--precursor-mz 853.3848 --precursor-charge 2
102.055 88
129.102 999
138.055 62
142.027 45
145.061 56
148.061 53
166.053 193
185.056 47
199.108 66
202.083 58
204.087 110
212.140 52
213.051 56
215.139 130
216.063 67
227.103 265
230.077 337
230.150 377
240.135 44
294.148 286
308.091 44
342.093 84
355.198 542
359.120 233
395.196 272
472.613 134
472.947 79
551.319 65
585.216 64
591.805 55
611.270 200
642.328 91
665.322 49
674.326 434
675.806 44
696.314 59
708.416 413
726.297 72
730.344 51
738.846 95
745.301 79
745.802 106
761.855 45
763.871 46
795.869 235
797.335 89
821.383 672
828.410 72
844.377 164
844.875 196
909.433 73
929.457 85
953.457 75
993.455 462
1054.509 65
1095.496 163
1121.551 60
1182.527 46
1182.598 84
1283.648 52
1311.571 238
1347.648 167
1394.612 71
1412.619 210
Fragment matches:
prec-CH4SO 2+: 821.383
internal-PEK: 355.198
y9: 993.455
y12 2+: 674.326
y2-CH4SO: 230.150
b2: 230.077
y2: 294.148
y3: 395.196
internal-EP: 227.103
b12: 1311.571
y14 2+: 795.869
b3: 359.120
b13: 1412.619
y5: 611.270
prec-NH3 2+: 844.875
y1: 166.053
y12: 1347.648
prec-H2O 2+: 844.377
b10: 1095.496
y13 2+: 738.846
y12-CH4SO 2+: 642.328
y7: 797.335
imm(E): 102.055
y9-CH4SO: 929.457
b3-NH3: 342.093
b8: 909.433
y6: 726.297
b13-H2O: 1394.612
internal-EP-CO: 199.108
internal-PEKPV: 551.319
b5: 585.216
y10: 1121.551
a2: 202.083
b2-NH3: 213.051
y12-CH4SO: 1283.648
y12-H2O 2+: 665.322
y14-CH4SO 2+: 763.871
b11: 1182.527
b14-H2O 2+: 761.855
Top candidate: DNEPEKPVADSETKM(+15.99) (very high, 99%)
Matched intensity: 70%
Cleavages seen: 12 of 14
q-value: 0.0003
Organism: Mus musculus
Measured neutral mass: 1704.755 Da
Order taken from the database: P4-E5, P7-V8

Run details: Sample organism: Mus musculus. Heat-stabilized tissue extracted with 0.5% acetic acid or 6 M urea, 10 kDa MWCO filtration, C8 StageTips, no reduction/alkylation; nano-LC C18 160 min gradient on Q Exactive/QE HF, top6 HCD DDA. Conditions of this sample: material: brain; strain: C57BL/KS; genotype: Lepr db/+; health: lean control; time: age 15 weeks. No protease was added before measurement. These are HCD spectra.